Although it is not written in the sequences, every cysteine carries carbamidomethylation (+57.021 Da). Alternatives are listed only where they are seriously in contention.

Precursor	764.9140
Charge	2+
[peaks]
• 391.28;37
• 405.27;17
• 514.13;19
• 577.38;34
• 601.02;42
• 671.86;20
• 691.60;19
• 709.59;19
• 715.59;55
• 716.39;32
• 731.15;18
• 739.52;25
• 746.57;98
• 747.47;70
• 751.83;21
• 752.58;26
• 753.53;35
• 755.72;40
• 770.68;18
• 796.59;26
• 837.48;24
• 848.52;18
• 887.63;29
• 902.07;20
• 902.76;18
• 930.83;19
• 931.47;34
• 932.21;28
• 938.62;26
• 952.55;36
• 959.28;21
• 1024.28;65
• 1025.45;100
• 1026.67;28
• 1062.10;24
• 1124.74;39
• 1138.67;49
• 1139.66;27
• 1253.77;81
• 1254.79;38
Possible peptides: {"FKEVSTFLWPFK": "near certain"}
Formula: C78H109N15O17 | Monoisotopic mass: 1527.8126 Da | Mass error: +0.6 ppm | Matched intensity: 41% | Bond coverage: 8 of 11 | From protein: 60S ribosomal protein L7 (CHLRE_12g537800v5, A0A2K3D598) | Location: 192-203 | Measured neutral mass: 1527.813 Da
Fragment matches: 391.28 (y3), 577.38 (y4), 837.48 (y6), 938.62 (y7), 1025.45 (y8), 1124.74 (y9), 1253.77 (y10), 691.60 (y11^2), 405.27 (b3), 952.55 (b8), 1138.67 (b9), 755.72 (precursor-18^2), 1139.66 (b9 M+1), 1254.79 (y10 M+1)

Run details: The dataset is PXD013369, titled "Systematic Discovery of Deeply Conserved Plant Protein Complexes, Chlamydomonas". organism=Chlamydomonas reinhardtii. Conditions of this sample: run type: fraction series; strain: UTEX 2337 (cell wall-less); material: whole cells; extract: nuclear extract (CelLytic PN kit); method: size exclusion fractionation (BioSep-SEC-s4000), Orbitrap Fusion; fraction: 27. Digestion of the proteins employed trypsin. Expect fragment mass errors of up to 0.5 m/z.